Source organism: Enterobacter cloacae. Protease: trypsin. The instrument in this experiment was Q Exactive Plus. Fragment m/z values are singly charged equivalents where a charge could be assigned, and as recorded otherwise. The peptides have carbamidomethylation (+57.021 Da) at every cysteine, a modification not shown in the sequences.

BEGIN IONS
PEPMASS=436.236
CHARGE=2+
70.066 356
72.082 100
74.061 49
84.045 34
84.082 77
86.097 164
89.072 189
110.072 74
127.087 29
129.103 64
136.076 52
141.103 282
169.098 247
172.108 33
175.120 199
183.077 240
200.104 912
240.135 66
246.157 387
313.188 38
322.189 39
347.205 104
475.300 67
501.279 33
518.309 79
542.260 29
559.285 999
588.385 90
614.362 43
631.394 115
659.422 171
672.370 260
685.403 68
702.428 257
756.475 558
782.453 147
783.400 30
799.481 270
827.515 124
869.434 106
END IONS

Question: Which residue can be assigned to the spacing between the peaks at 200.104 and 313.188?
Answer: The gap comes to 113.084. The residue that fits is leucine or isoleucine (L/I), residue mass 113.084.

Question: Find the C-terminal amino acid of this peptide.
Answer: R, arginine.

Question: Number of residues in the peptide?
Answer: The peptide is 8 residues long.

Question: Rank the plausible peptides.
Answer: AQIPTDAR - fairly confident

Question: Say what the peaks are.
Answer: 175.120: y1+ | 246.157: y2+ | 559.285: y5+ | 672.370: y6+ | 200.104: b2+ | 313.188: b3+ | 542.260: y5-NH3+ | 783.400: y7-NH3+ | 183.077: b2-NH3+ | 172.108: a2+ | 70.066: imm. P | 74.061: imm. T | 84.045: imm. Q-NH3 | 86.097: imm. L/I